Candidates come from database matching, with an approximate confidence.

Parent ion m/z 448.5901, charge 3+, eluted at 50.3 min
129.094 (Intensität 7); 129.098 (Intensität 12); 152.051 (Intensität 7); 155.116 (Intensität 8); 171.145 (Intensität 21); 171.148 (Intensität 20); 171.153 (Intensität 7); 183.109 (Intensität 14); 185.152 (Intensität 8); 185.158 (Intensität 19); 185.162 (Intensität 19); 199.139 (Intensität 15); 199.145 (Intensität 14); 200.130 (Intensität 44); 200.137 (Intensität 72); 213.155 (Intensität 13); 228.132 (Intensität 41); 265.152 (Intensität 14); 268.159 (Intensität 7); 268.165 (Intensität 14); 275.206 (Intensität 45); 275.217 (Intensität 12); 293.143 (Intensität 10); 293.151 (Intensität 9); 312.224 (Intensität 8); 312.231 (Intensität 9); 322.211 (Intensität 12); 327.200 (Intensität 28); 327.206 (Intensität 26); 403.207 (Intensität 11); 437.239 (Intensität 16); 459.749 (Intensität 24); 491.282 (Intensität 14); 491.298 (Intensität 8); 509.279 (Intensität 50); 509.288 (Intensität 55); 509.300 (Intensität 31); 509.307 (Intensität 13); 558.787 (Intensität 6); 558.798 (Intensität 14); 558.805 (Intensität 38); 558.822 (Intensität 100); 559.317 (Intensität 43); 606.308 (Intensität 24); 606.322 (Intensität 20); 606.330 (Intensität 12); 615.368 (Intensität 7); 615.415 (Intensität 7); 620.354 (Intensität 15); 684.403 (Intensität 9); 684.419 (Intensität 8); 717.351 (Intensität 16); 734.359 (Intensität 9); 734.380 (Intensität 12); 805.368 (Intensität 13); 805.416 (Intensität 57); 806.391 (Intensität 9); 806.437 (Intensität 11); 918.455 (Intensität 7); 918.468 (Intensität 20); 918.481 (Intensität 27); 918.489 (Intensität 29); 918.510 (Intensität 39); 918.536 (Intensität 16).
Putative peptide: NLVVIAQDTDKK, 99%
Mods: none
Chemical formula: C58H102N16O20
Calculated monoisotopic mass: 1342.7456 Da
Precursor mass error: +2.1 ppm
Intensity explained: 40%
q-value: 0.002
Measured neutral mass: 1342.748 Da
Order taken from the database: T9-D10
Ions assigned: {"275.206": "y(2)", "491.282": "y(4)", "606.308": "y(5)", "734.359": "y(6)", "805.416": "y(7)", "403.207": "y(7)(2+)", "918.489": "y(8)", "459.749": "y(8)(2+)", "509.279": "y(9)(2+)", "558.822": "y(10)(2+)", "615.368": "y(11)(2+)", "228.132": "b(2)", "327.200": "b(3)", "717.351": "y(6)-NH3", "200.137": "a(2)"}

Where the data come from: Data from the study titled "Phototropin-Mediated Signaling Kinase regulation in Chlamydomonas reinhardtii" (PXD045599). Source species: Chlamydomonas reinhardtii. Digested with trypsin. MS instrument: TripleTOF 5600.